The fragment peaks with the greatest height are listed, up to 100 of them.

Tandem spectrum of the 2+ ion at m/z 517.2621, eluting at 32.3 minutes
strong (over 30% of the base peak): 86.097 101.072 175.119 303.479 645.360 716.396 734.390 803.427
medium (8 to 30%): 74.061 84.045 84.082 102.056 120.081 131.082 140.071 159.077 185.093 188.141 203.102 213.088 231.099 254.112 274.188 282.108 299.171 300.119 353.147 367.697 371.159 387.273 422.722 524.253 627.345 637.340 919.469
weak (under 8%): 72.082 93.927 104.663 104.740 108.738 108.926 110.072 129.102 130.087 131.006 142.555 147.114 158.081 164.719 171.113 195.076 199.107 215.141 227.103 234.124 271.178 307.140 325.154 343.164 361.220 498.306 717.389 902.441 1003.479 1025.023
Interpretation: ETSAEELVR
Confidence: near certain
Modifications: none
Molecular formula: C42H72N12O18
Calculated mass: 1032.5088 Da
Share of listed intensity explained: 47%
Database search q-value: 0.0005
From protein: Large subunit GTPase 1 homolog (Ns3, Q9W590)
Residues: 123-131
Precursor neutral mass: 1032.510 Da
Stretches of unproven order: E1-T2
Fragment ions: 86.10 = imm L/I; 645.36 = y5; 803.43 = y7; 175.12 = y1; 716.40 = y6; 84.05 = imm E-18; 387.27 = y3; 274.19 = y2; 131.08 = internal-SA-28; 300.12 = b3-18; 213.09 = b2-18; 627.35 = y5-18; 203.10 = a2; 159.08 = internal-SA; 231.10 = b2; 102.06 = a1; 371.16 = b4-18; 74.06 = imm T; 72.08 = imm V; 498.31 = y4-18

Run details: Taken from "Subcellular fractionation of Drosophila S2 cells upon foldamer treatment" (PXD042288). The sample under study is from Drosophila melanogaster. Sample details: material: cultured cells; medium: Schneider's Drosophila medium; time: 48 h. The digesting enzyme was trypsin. The peptide ions were fragmented by HCD; the mass spectrometer was Q Exactive HF.